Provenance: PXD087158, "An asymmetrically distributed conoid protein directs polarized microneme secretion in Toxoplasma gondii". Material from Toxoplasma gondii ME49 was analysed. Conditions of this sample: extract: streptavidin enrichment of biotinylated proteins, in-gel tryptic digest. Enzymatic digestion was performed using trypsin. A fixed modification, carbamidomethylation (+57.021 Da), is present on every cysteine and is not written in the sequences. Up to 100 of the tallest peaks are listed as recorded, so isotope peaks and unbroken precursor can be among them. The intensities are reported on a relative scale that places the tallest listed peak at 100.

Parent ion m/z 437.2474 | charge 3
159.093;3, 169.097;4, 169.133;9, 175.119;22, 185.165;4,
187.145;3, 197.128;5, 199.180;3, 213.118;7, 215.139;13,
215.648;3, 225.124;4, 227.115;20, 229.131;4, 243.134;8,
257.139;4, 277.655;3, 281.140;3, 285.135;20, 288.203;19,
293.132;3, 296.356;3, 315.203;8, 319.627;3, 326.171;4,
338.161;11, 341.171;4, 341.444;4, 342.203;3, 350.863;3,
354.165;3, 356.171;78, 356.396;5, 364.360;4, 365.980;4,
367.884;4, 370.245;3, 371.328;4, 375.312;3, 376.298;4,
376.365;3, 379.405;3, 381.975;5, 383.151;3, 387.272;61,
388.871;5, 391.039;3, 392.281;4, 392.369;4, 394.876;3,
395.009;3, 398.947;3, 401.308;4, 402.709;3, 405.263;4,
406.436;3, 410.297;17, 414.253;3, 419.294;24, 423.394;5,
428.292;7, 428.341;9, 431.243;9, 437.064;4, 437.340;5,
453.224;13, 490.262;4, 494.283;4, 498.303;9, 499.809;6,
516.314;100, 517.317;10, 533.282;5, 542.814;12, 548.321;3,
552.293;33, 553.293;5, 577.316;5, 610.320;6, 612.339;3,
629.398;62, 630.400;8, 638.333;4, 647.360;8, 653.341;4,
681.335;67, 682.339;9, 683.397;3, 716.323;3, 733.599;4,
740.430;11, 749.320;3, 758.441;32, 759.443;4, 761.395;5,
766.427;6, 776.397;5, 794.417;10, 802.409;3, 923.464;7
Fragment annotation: y(1) +R = 175.119, y(2) +L = 288.203, y(3) +V = 387.272, y(4) +E = 516.314, y(5) +L = 629.398, y(5)^2 = 315.203, y(6) +E = 758.441, b(2) +HF = 285.135, b(3) +A = 356.171, b(4) +P = 453.224, b(4)^2 = 227.115, b(5) +V = 552.293, b(6) +E = 681.335, b(6)^2 = 341.171, b(7) +L = 794.417, b(8) +E = 923.464, y(3)-17 = 370.245, y(4)-18 = 498.303, y(6)-18 = 740.430, b(3)-18 = 338.161, a(2) = 257.139, a(6) = 653.341, a(7) = 766.427, parent-18^3 = 431.243, AP internal = 169.097, PV-28 internal = 169.133, PV internal = 197.128, EL-28 internal = 215.139, EL-18 internal = 225.124, EL internal = 243.134, PVE internal = 326.171, VEL internal = 342.203, y(4) isotope = 517.317, b(5) isotope = 553.293, y(5) isotope = 630.400, b(6) isotope = 682.339, y(6) isotope = 759.443
Match: HFAPVELEVLR, very high
Error: +1.0 ppm
Bonds covered: 9 of 10
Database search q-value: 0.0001
From protein: Chorein N-terminal domain-containing protein (TGME49_291180, S8F0C5)
Residues: 4264-4274
Stretches of unproven order: H1-F2